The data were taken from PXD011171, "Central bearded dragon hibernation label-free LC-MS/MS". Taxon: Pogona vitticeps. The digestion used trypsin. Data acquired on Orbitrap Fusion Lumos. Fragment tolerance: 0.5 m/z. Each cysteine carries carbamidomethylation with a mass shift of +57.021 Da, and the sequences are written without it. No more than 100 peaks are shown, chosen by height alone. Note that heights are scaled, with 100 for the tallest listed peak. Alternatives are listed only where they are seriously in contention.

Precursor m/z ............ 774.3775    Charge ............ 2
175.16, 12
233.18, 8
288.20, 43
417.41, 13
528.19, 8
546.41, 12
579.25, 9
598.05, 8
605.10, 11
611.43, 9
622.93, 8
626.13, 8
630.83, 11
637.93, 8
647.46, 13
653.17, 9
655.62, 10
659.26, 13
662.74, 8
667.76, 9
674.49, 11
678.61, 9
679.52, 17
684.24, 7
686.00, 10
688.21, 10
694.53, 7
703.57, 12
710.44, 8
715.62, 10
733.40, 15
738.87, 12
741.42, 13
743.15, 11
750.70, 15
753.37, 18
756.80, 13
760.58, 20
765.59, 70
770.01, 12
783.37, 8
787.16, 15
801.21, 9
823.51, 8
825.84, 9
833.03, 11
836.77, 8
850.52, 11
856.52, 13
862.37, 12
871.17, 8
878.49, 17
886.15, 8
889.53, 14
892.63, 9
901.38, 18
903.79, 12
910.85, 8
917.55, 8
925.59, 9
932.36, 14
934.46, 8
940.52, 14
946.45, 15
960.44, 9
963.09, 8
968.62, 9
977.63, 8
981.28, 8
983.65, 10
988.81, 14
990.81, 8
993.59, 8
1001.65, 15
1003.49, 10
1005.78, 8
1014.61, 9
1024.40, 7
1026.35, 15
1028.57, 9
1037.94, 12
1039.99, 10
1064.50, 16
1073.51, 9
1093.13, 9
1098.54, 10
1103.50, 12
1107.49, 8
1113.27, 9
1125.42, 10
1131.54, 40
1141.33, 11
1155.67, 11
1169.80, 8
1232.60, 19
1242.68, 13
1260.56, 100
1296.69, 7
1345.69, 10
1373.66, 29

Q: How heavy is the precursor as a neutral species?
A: Neutral mass: 1546.740 Da; formula: (m/z − 1.00728) × 2.

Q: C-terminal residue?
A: R (arginine).

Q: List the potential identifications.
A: (+42.01)-MNSQRELTEELR 99%

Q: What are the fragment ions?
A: 175.16 (y1) | 288.20 (y2) | 417.41 (y3) | 528.19 (y4-H2O) | 546.41 (y4) | 630.83 (y10²⁺ or b10²⁺) | 647.46 (y5) | 659.26 (b5) | 760.58 (y6) | 765.59 (prec-H2O²⁺) | 889.53 (y7) | 901.38 (b7) | 1028.57 (y8-NH3) | 1131.54 (b9) | 1155.67 (y9-H2O) | 1260.56 (b10 or y10) | 1373.66 (b11)

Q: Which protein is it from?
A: Kelch-like protein 41 (KLHL41, A0A6J0TDN0), residues 1 to 12.

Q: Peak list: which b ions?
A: b5, b7, b9 and b11.